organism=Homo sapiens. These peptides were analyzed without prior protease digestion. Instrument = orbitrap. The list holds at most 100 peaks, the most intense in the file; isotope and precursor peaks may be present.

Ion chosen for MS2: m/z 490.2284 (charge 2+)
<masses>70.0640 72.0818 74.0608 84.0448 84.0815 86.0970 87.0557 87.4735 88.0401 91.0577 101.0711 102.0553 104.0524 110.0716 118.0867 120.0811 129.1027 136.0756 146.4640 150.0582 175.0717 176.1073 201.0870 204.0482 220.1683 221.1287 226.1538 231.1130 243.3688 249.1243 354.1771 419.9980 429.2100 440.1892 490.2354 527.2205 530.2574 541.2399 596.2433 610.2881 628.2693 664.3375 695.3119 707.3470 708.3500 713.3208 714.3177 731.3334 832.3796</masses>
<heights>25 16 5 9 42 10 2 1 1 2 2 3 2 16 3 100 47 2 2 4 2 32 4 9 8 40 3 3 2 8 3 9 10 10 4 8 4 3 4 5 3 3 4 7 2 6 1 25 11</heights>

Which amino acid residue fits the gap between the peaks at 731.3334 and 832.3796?
The match is threonine (T): gap 101.0462, residue mass 101.0477.

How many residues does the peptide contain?
It contains 9 residues.

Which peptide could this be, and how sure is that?
FTSNTHSSV (99%)

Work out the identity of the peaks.
118.0867 y1, 429.2100 y4, 530.2574 y5, 731.3334 y7, 832.3796 y8, 249.1243 b2, 713.3208 y7-H2O, 231.1130 b2-H2O, 221.1287 a2, 175.0717 internal-SS, 440.1892 internal-SNTH, 72.0818 immonium V, 74.0608 immonium T, 87.0557 immonium N, 110.0716 immonium H, 120.0811 immonium F, 714.3177 y7-H2O M+1